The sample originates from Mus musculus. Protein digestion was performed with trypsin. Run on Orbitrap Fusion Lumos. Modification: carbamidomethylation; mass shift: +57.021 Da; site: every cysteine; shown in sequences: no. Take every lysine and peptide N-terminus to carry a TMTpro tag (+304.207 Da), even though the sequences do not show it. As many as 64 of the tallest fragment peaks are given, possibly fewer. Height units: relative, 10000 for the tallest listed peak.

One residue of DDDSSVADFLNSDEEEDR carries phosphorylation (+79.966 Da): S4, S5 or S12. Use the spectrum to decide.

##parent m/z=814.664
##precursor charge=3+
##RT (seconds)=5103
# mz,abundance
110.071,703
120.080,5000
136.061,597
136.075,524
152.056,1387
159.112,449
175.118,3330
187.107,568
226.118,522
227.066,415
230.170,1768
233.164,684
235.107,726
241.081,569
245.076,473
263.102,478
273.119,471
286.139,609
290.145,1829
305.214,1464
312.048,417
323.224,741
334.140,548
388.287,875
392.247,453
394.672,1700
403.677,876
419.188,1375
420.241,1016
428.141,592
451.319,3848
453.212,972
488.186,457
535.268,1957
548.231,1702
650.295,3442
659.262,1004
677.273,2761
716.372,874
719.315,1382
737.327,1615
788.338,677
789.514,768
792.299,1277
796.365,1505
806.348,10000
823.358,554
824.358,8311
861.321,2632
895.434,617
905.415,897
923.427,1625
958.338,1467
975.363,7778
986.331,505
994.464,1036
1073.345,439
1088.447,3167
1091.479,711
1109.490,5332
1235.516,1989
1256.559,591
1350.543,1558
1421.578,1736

It is on S12, making the peptide DDDSSVADFLNS(+79.97)DEEEDR. b5 at 824.358, b6 at 923.427 and b8 at 1109.490: consistent with S12, not with S5. Checked against b5 at 824.358, b6 at 923.427 and b8 at 1109.490: S12 fits, no fit for S4.

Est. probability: 99%
Assigned peaks: 175.12: y1; 290.15: y2; 419.19: y3; 548.23: y4; 677.27: y5; 792.30: y6; 1073.35: y8; 420.24: b1; 535.27: b2; 650.30: b3; 737.33: b4; 824.36: b5; 923.43: b6; 994.46: b7; 1109.49: b8; 1256.56: b9; 273.12: y2-NH3; 659.26: y5-H2O; 861.32: y7-H3PO4; 975.36: y8-H3PO4; 488.19: y8-H3PO4++; 1088.45: y9-H3PO4; 1235.52: y10-H3PO4; 1350.54: y11-H3PO4; 1421.58: y12-H3PO4; 719.32: b4-H2O; 806.35: b5-H2O; 905.42: b6-H2O; 1091.48: b8-H2O; 392.25: a1; 796.37: a5; 895.43: a6; 159.11: int SV-CO; 187.11: int SV; 227.07: int DE-H2O; 235.11: int DF-CO; 245.08: int DE; 263.10: int DF; 286.14: int VAD; 334.14: int ADF; 120.08: immonium F; 305.21: cleaved tag